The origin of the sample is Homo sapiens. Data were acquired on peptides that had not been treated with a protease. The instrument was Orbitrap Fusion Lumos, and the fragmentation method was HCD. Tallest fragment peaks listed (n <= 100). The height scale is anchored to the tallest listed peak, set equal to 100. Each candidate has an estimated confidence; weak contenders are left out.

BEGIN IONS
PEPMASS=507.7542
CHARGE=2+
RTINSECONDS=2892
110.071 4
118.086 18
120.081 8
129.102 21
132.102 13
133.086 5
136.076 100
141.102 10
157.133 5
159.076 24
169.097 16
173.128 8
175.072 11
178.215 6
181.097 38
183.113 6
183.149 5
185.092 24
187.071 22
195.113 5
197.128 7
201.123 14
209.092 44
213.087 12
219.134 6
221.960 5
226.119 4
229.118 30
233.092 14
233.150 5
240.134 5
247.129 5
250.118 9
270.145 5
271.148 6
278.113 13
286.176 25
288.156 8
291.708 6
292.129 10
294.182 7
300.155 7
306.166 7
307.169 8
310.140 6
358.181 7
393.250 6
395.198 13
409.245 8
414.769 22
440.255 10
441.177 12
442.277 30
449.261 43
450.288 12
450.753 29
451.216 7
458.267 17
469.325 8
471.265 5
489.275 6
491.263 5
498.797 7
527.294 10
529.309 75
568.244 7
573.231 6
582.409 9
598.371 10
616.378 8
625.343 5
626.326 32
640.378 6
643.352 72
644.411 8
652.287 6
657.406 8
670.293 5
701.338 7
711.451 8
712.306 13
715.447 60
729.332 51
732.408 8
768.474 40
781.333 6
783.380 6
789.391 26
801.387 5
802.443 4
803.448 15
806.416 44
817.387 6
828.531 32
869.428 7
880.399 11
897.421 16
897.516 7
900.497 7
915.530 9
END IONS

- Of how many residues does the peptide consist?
  Number of residues: 9.

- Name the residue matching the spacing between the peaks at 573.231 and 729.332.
  Gap: 156.101 | Match: arginine (R) | Residue mass: 156.101

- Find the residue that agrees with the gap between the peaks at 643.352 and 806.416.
  The peaks are 163.064 apart, matching tyrosine (Y) with residue mass 163.063.

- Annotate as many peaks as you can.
  m/z 118.086: y1
m/z 286.176: y3
m/z 442.277: y4
m/z 529.309: y5
m/z 643.352: y6
m/z 806.416: y7
m/z 209.092: b2
m/z 573.231: b5
m/z 729.332: b6
m/z 897.421: b8
m/z 625.343: y6-H2O
m/z 626.326: y6-NH3
m/z 789.391: y7-NH3
m/z 395.198: y7-NH3 2+
m/z 712.306: b6-NH3
m/z 880.399: b8-NH3
m/z 181.097: a2
m/z 701.338: a6
m/z 869.428: a8
m/z 141.102: int PA-CO
m/z 169.097: int PA
m/z 250.118: int YN-CO
m/z 278.113: int YN
m/z 358.181: int NSR
m/z 136.076: Y immonium

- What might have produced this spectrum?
    (-17.03)-QPYNSRPAV | 99%

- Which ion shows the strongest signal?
  Ion Y immonium is the peak at m/z 136.076: the immonium ion of tyrosine.

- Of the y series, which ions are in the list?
  y1, y3, y4, y5, y6 and y7.